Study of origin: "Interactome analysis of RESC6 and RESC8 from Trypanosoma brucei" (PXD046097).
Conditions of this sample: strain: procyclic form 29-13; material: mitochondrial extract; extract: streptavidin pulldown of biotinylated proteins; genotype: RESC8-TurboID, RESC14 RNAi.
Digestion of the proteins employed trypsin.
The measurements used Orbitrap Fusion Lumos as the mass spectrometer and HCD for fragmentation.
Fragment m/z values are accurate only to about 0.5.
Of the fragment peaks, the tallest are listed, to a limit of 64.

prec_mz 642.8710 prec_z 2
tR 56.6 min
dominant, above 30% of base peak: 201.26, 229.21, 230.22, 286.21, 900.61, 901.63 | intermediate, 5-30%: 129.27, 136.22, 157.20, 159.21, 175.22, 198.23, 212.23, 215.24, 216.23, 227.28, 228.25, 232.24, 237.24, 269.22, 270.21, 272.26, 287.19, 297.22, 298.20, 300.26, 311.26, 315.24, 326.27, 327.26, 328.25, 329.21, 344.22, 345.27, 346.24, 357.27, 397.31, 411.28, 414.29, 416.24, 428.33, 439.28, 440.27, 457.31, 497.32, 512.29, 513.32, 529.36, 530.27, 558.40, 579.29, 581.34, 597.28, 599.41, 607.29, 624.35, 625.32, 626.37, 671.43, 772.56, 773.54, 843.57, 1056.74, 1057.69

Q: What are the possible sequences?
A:
#1 DLGVGATINVLGR: 99%

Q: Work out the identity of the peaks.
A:
y1-H2O+	157.20
y1+	175.22
a2+	201.26
y2-NH3+	215.24
b2+	229.21
y2+	232.24
b3+	286.21
y3+	345.27
a4+	357.27
a5+	414.29
b6+	513.32
y5+	558.40
y6+	671.43
y7+	772.56
y7+ isotope	773.54
y8+	843.57
y9+	900.61
y9+ isotope	901.63
y11+	1056.74
y11+ isotope	1057.69

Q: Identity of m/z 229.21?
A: The ion observed at m/z 229.21 is b2+. It represents the first 2 residues (DL), charge 1+.

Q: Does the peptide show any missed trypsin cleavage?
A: Zero missed sites.

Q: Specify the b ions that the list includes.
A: b2, b3 and b6.

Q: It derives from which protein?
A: EF-hand domain-containing family member C2 (Tb05.26K5.190, Q57ZX1), residues 361 to 373.